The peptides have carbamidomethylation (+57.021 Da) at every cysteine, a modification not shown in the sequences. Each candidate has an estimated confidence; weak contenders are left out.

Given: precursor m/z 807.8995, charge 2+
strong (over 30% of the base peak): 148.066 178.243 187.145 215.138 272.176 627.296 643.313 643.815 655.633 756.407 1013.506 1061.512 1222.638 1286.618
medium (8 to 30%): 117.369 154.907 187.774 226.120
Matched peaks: 187.15 (a2+), 215.14 (b2+), 226.12 (internal PQ), 272.18 (y2+), 643.31 (y5+), 643.82 (y11++), 756.41 (y6+), 1061.51 (y9+), 1286.62 (y11+)
ID: TINPQSM[Oxidation]ALNQEPR
Assignment confidence: strong, 90%
Lower-ranked matches: none in contention
Elemental formula: C66H111N21O24S | Theoretical neutral mass: 1613.7832 Da | Precursor error: +0.8 ppm | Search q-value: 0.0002 | From protein: 26S proteasome non-ATPase regulatory subunit 14 (rpn-11, O76577) | Residues whose order the peaks leave open: T1-I2, P4-Q5, S6-A8, N10-E12, P13-R14

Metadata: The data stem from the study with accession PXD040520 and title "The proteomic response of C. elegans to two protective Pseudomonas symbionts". This sample is of Caenorhabditis elegans origin. The sample: material: whole body; genotype: wild type; treatment: Pseudomonas lurida MYb11; time: 12 h post L4 (young adult); medium: peptone-free medium plates. Protease for the digest: trypsin. Setup: Orbitrap Fusion Lumos, HCD.